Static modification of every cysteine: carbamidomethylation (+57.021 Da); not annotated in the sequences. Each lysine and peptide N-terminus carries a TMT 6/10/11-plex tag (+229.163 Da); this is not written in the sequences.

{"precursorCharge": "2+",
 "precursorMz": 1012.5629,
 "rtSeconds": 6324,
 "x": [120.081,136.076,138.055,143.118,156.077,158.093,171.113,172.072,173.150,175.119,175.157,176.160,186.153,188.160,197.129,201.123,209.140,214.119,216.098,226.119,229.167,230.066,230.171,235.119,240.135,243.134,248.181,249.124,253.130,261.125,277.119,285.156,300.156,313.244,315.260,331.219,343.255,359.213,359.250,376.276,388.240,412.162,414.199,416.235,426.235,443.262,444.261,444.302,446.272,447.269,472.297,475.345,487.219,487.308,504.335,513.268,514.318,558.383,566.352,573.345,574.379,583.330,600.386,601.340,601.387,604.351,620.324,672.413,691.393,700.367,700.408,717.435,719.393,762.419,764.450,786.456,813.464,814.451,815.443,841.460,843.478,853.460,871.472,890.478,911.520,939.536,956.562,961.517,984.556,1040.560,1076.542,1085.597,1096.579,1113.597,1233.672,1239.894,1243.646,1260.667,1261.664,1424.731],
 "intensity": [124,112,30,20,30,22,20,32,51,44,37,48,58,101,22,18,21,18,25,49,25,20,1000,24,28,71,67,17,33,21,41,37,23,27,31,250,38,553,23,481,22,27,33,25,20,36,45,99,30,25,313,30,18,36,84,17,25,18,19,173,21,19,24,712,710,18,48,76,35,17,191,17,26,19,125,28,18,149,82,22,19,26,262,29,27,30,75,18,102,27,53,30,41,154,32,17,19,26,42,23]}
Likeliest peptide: ELEVNGIEFYPQK - 99%
Formula: C88[13C]8H148N18[15N]2O27 | Bond coverage: 12 of 12 | Protein match: Neuronal-specific septin-3 (Septin3, Q9Z1S5) | Order taken from the database: none
Ion assignments: 230.171 is whole tag; 601.340 is b3; 601.387 is y3; 359.213 is b1; 376.276 is y1; 472.297 is b2; 871.472 is b6; 331.219 is a1; 700.408 is b4; 573.345 is a3; 1113.597 is b8; 814.451 is b5; 764.450 is y4; 120.081 is immonium F; 136.076 is immonium Y; 984.556 is b7; 444.302 is a2; 504.335 is y2; 672.413 is a4; 956.562 is a7; 243.134 is internal LE; 226.119 is internal PQ; 277.119 is internal EF; 1096.579 is b8-NH3; 285.156 is internal NGI; 487.308 is y2-NH3; 414.199 is internal NGIE; 172.072 is internal NG; 1085.597 is a8; 786.456 is a5; 1040.560 is y6; 911.520 is y5; 853.460 is b6-H2O; 1260.667 is b9; 359.250 is y1-NH3; 300.156 is internal GIE; 261.125 is internal YP; 143.118 is internal GI-CO; 171.113 is internal GI; 583.330 is b3-H2O; 1243.646 is b9-NH3; 843.478 is a6; 214.119 is internal VN; 249.124 is internal EF-CO

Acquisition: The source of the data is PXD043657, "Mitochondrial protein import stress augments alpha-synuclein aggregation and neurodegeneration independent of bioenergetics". Taxonomy: Mus musculus. Recorded for this sample: material: spinal cord, Triton X-100 insoluble fraction; extract: 0.5% Triton X-100 insoluble fraction. The enzyme used for digestion was trypsin. Instrument = Orbitrap Fusion Lumos.